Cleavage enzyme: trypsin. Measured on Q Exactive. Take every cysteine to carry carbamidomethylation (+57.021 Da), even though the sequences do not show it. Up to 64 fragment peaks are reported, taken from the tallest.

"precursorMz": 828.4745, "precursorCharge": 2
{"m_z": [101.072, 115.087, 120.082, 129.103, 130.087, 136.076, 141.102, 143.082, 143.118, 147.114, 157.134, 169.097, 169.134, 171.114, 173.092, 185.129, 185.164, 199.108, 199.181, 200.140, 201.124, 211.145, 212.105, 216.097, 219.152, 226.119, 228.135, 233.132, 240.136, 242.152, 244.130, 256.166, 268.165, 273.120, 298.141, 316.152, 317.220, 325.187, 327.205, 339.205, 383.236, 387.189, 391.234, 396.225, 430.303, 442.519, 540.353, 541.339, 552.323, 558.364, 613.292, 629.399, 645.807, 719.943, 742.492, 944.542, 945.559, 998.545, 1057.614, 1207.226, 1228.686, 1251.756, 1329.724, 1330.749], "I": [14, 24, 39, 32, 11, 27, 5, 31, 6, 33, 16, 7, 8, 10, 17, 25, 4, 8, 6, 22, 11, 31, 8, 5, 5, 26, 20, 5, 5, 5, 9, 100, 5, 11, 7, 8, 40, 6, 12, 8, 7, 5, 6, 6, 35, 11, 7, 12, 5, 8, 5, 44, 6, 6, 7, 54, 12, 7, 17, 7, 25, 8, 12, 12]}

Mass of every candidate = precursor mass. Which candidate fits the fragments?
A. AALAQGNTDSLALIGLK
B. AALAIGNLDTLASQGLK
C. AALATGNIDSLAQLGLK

C. Matched b and y ion counts: 7 for A, 6 for B and 13 for C.

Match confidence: 0.99
What each peak is:
y1	147.11
y3	317.22
y4	430.30
y5	558.36
y6	629.40
y7	742.49
y9	944.54
y10	1057.61
y12	1228.69
y13	1329.72
b2	143.08
b3	256.17
b4	327.21
y1-18	129.10
y1-17	130.09
y5-17	541.34
a2	115.09
internal-LG-28	143.12
internal-AL-28	157.13
internal-LG	171.11
internal-AT	173.09
internal-AL	185.13
internal-NI-28	200.14
internal-SL	201.12
internal-NI	228.14
internal-QL	242.15
internal-TGN	273.12
internal-IDS-18	298.14
internal-IDS	316.15
internal-DSLA	387.19
immonium Q	101.07